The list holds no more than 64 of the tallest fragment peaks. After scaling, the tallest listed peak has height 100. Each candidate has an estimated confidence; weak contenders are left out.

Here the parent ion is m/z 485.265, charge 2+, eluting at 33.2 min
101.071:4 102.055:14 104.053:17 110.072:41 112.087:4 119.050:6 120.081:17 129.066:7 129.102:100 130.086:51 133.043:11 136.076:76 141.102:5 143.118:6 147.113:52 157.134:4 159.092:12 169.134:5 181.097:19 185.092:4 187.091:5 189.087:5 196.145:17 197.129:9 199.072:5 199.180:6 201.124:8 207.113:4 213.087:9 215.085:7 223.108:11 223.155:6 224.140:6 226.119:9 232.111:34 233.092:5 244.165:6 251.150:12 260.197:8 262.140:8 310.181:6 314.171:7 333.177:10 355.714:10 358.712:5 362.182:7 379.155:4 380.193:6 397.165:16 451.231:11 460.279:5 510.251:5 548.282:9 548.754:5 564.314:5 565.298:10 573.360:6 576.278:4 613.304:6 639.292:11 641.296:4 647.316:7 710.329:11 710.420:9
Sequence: C[Carbamidomethyl]VHLEALK
ID confidence: 99%
PTMs: carbamidomethylation on C1
Calculated monoisotopic mass: 968.5113 Da
Cleavages seen: 6 of 7
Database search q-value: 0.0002
Interpreted peaks:
101.071 4 ?
102.055 14 immonium E
104.053 17 ?
110.072 41 immonium H
112.087 4 ?
119.050 6 ?
120.081 17 ?
129.066 7 ?
129.102 100 y1-H2O
130.086 51 y1-NH3
133.043 11 a1
136.076 76 ?
141.102 5 ?
143.118 6 ?
147.113 52 y1
157.134 4 ?
159.092 12 ?
169.134 5 ?
181.097 19 ?
185.092 4 ?
187.091 5 ?
189.087 5 ?
196.145 17 ?
197.129 9 ?
199.072 5 ?
199.180 6 ?
201.124 8 ?
207.113 4 ?
213.087 9 ?
215.085 7 ?
223.108 11 ?
223.155 6 ?
224.140 6 ?
226.119 9 ?
232.111 34 a2
233.092 5 ?
244.165 6 ?
251.150 12 ?
260.197 8 y2
262.140 8 ?
310.181 6 ?
314.171 7 internal LEA
333.177 10 ?
355.714 10 y6(2+)
358.712 5 ?
362.182 7 internal HLE-H2O
379.155 4 b3-H2O
380.193 6 internal HLE
397.165 16 b3
451.231 11 internal HLEA
460.279 5 y4
510.251 5 b4
548.282 9 ?
548.754 5 ?
564.314 5 ?
565.298 10 ?
573.360 6 y5
576.278 4 ?
613.304 6 ?
639.292 11 b5
641.296 4 ?
647.316 7 ?
710.329 11 b6
710.420 9 y6

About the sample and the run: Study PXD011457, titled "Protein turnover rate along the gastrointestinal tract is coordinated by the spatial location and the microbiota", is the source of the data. Sample source (organism): Mus musculus. Conditions of this sample: fraction: SAX fraction pH 11. Digestion was done with trypsin. Spectra were acquired by HCD fragmentation.